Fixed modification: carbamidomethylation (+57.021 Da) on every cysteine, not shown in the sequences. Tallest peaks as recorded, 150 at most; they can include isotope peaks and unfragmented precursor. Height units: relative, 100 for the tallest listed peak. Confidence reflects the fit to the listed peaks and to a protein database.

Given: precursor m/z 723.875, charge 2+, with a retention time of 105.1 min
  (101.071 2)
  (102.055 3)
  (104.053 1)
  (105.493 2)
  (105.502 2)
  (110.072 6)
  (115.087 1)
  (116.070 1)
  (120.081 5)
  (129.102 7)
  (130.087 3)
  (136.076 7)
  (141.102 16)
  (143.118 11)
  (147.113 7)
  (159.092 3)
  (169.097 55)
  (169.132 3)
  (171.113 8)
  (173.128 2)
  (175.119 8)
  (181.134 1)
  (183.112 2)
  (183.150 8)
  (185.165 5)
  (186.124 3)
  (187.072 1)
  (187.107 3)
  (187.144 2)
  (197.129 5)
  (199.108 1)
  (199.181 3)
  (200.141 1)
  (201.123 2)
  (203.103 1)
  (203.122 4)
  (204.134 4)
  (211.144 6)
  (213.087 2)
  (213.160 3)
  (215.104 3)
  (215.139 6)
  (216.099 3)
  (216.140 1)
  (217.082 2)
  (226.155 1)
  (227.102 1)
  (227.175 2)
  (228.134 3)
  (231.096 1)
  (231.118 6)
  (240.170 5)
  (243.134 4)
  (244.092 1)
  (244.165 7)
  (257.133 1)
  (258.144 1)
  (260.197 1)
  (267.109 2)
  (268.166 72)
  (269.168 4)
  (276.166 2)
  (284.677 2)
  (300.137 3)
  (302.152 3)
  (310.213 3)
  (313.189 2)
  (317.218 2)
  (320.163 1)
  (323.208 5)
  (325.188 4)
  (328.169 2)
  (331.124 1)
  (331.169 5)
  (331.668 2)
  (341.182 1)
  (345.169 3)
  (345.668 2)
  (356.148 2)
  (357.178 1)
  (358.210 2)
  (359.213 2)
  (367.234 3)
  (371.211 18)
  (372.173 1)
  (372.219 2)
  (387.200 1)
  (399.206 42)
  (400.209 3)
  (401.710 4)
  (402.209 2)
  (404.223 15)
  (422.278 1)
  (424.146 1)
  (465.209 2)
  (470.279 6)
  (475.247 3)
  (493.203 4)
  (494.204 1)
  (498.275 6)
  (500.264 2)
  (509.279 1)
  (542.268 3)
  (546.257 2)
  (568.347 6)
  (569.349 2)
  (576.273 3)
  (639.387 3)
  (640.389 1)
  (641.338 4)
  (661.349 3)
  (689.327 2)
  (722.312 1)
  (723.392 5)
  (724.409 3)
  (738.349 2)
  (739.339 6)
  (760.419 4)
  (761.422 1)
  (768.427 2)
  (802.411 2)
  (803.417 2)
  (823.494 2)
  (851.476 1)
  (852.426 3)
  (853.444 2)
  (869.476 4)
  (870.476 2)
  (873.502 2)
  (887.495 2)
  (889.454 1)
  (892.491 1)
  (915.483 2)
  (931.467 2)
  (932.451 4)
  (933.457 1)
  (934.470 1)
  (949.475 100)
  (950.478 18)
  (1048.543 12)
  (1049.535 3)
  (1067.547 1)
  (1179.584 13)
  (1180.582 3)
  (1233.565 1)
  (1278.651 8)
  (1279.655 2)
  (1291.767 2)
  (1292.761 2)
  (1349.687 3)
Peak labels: 175.12 [y1]; 276.17 [y2]; 404.22 [y3]; 576.27 [y5]; 739.34 [y6]; 852.43 [y7]; 949.48 [y8]; 1048.54 [y9]; 1179.58 [y10]; 1278.65 [y11]; 1349.69 [y12]; 169.10 [b2]; 268.17 [b3]; 399.21 [b4]; 498.28 [b5]; 387.20 [y3-NH3]; 931.47 [y8-H2O]; 932.45 [y8-NH3]; 141.10 [a2]; 240.17 [a3]; 371.21 [a4]; 470.28 [a5]; 143.12 [int(AV-CO)]; 169.13 [int(VP-CO)]; 171.11 [int(AV)]; 183.15 [int(PI-CO)]; 197.13 [int(VP)]; 203.12 [int(VM-CO)]; 211.14 [int(PI)]; 216.10 [int(DQ-CO)]; 231.12 [int(VM)]; 244.09 [int(DQ)]; 302.15 [int(AVM)]; 310.21 [int(VPI)]; 328.17 [int(MVP)]; 546.26 [int(PIYGD)]; 101.07 [imm Q]; 104.05 [imm M]; 136.08 [imm Y]; 269.17 [b3 M+1]; 400.21 [b4 M+1]; 933.46 [y8-NH3 M+1]; 950.48 [y8 M+1]; 1180.58 [y10 M+1]; 1279.66 [y11 M+1]
Putative IDs:
1. PAVMVPIYGDQTR, confident, 99%
Chemical formula: C64H103N17O19S | Share of listed intensity explained: 66% | Cleavages seen: 11 of 12 | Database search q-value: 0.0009 | From protein: UDP-glucuronosyltransferase (ugt-26, H2KYQ0) | Position in protein: 393-405 | Organism: Caenorhabditis elegans

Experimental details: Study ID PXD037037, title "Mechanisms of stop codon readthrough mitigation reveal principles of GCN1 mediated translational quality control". Species in the dataset: Caenorhabditis elegans and Homo sapiens. Protease used: trypsin. The spectra come from Q Exactive HF, and fragmentation was by HCD.